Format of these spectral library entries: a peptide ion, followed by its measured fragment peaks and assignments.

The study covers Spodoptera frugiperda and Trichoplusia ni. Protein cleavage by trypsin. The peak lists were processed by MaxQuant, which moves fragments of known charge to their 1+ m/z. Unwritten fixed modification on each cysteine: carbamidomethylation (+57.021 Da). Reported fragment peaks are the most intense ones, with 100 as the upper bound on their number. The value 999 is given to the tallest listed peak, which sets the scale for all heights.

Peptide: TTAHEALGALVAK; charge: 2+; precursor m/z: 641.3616
110.0716	999	imm. H
120.0811	96	?
129.1024	689	y1-H2O
130.0864	466	y1-NH3
136.0758	133	?
140.0818	80	?
146.0600	72	?
147.1128	679	y1
155.0815	143	?
155.0930	108	?
157.0969	50	?
168.0768	167	?
171.1128	50	?
172.1070	46	?
174.0550	101	?
175.1072	66	a2
175.1194	164	?
181.1087	105	?
183.1492	226	?
185.0921	196	b2-H2O
187.1441	66	?
197.1285	69	?
200.1394	138	y2-H2O
201.1235	61	y2-NH3
203.1028	72	b2
209.1036	186	?
211.1439	222	?
215.1390	126	?
216.0981	56	?
218.1499	625	y2
219.1129	79	?
226.1184	132	?
228.0979	178	?
228.1703	66	?
230.0483	50	?
235.1202	72	?
239.1751	49	?
240.1703	51	?
242.1499	85	internal-ALG
242.1862	64	?
246.1079	204	?
249.0981	61	?
260.1969	354	?
267.1108	155	?
268.1654	583	?
283.1247	119	?
297.1196	87	?
298.0958	101	?
313.1872	128	internal-ALGA
317.2186	201	y3
320.1625	61	?
324.2284	125	?
336.2279	77	y7++
338.1458	132	internal-AHE
341.1818	70	?
353.2545	616	?
381.2498	489	?
383.2037	154	a4
409.1813	45	internal-AHEA
411.1985	174	b4
421.3169	76	?
424.2185	101	?
430.3028	60	y4
442.2296	88	?
449.3124	135	?
466.3390	441	?
470.3339	396	?
494.3345	250	?
501.2670	108	?
512.2478	57	a5
527.3582	168	?
540.2389	174	b5
552.2761	51	?
558.3621	117	y6
579.2881	74	?
598.2096	144	?
611.2772	170	b6
631.7836	46	?
650.3248	55	?
671.4446	97	y7
692.3719	97	?
711.2915	54	?
724.3612	126	b7
742.4822	217	y8
763.4055	57	?
781.3863	143	b8
791.4422	61	?
824.4250	94	a9
834.4085	100	b9-H2O
852.4191	578	b9
862.4772	49	?
871.5269	287	y9
965.5016	299	b10
984.6248	67	?
1008.5850	424	y10
1064.5721	50	b11
1079.6228	91	y11
1263.5476	58	?
1277.7072	73	?
1622.8617	108	?
ID confidence: 0.99

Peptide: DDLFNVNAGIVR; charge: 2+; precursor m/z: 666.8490
112.0872	14	imm. R-NH3
116.0708	13	?
120.0810	462	imm. F
129.1023	16	?
136.0758	16	?
142.0970	17	?
147.1127	11	?
157.1084	14	y1-H2O
158.0925	38	y1-NH3
159.0766	12	?
169.0971	16	?
171.1130	11	internal-GI
175.1190	343	y1
185.0557	135	?
186.0874	45	internal-NA
186.1237	54	internal-NV-CO
201.1233	42	internal-DL-CO
203.0662	134	a2
211.1073	11	?
214.1186	62	internal-NV
217.0976	40	?
229.1173	25	internal-DL
230.0769	12	?
231.0612	447	b2
233.1649	105	internal-LF-CO
234.1239	15	internal-FN-CO
242.1497	22	internal-AGI
243.1091	75	internal-NAG
245.0925	25	?
246.1560	19	?
257.1612	87	y2-NH3
261.1597	55	internal-LF
262.1191	161	internal-FN
274.1875	130	y2
283.0562	31	?
285.1079	25	?
298.1400	86	?
300.0827	21	?
316.1494	132	a3
326.1343	40	b3-H2O
342.1750	21	internal-VNAG
344.1451	352	b3
356.1925	56	internal-NAGI
358.1760	27	?
361.1868	30	internal-FNV
375.2024	36	internal-LFN
387.2721	34	y3
398.1930	43	?
413.1674	64	?
427.2666	37	y4-NH3
438.2368	15	?
439.1900	18	?
444.2930	188	y4
445.2066	44	?
455.2591	17	?
456.2185	22	?
458.1948	15	?
463.2171	13	a4
475.1469	27	?
491.2147	33	b4
498.3045	20	y5-NH3
515.3303	210	y5
542.2255	13	?
552.2775	16	?
560.2340	42	?
569.3079	16	?
586.2548	11	?
588.2270	30	b5-NH3
595.3231	20	?
605.2527	11	b5
612.3464	101	y6-NH3
629.3728	814	y6
639.3580	18	?
640.3427	30	?
659.3021	10	?
704.3240	24	b6
711.4157	22	y7-NH3
720.3923	10	?
728.4412	477	y7
738.4215	38	?
808.4328	22	?
821.3766	27	?
825.4572	138	y8-NH3
842.4835	999	y8
853.4564	43	?
972.5270	99	y9-NH3
989.5522	604	y9
1000.5220	57	?
1055.5106	18	?
1102.6404	30	y10
1104.6333	11	?
1228.6295	17	?
ID confidence: 0.99

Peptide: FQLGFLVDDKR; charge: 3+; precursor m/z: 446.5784
120.0810	999	imm. F
129.1023	32	?
131.0493	15	?
143.5973	14	y2-NH3++
165.1023	189	?
171.1128	17	internal-LG
175.1189	123	y1
177.1022	76	internal-GF-CO
185.1648	26	internal-LV-CO
186.0913	15	?
196.1444	16	?
197.1284	27	?
205.0971	38	internal-GF
209.6241	23	y3++
213.1599	11	internal-LV
214.1549	25	internal-QL-CO
225.1235	13	?
233.1647	33	internal-FL-CO
242.0812	30	?
242.1505	10	internal-QL
259.1077	47	b2-NH3
261.1596	20	internal-FL
273.1584	23	?
276.1340	97	b2
286.1867	12	y2-NH3
303.2137	380	y2
318.1810	93	internal-LGF
401.2174	55	y3-NH3
403.2699	12	?
418.2408	78	y3
429.2127	50	b4-NH3
475.2595	28	y8++
533.2673	160	y4
566.4213	13	?
632.3358	244	y5
745.4199	180	y6
892.4857	46	y7
949.5090	84	y8
1062.5945	15	y9
1172.6307	19	y10-H2O
ID confidence: 0.99